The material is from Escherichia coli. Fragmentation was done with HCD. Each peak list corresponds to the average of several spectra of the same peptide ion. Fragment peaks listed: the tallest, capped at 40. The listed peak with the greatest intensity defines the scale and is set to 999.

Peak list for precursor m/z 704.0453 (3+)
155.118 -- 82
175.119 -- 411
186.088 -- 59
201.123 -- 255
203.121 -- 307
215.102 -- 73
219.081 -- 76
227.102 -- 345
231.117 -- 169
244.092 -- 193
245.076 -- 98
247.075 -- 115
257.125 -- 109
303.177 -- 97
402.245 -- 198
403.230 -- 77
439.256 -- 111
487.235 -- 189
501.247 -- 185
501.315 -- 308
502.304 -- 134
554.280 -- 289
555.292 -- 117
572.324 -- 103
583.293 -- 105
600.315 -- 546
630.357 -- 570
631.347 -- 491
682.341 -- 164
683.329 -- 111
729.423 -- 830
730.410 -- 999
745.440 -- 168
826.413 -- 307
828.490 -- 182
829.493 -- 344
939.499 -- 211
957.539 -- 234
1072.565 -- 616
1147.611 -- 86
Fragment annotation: 175.119 y1 +R, 303.177 y2 +Q, 402.245 y3 +V, 501.315 y4 +V, 630.357 y5 +E, 729.423 y6 +V, 828.490 y7 +V, 957.539 y8 +Q[+0.9840], 1072.565 y9 +D, 231.117 b2 +VM, 487.235 b5 +GQA, 600.315 b6 +L, 826.413 b8 +PE, 939.499 b9 +L, 583.293 b6-NH3, 203.121 a2, 572.324 a6, 186.088 internal GQ, 215.102 internal VD, 227.102 internal PE, 245.076 internal DQ[+0.9840], 257.125 internal GQA, 439.256 internal PELV, 554.280 internal PELVD, 683.329 internal PELVDQ[+0.9840], 555.292 internal PELVD 13C
Possible peptides:
1. VMGQALPELVDQ[+0.9840]VVEVVQR: 98%
Mods: deamidation on Q12 | Formula: C92H156N24O30S | Theoretical neutral mass: 2109.1140 Da | Share of listed intensity explained: 67% | Bonds covered: 14 of 18 | Species: Escherichia coli | Stretches of unproven order: V1-M2, G3-A5, P7-E8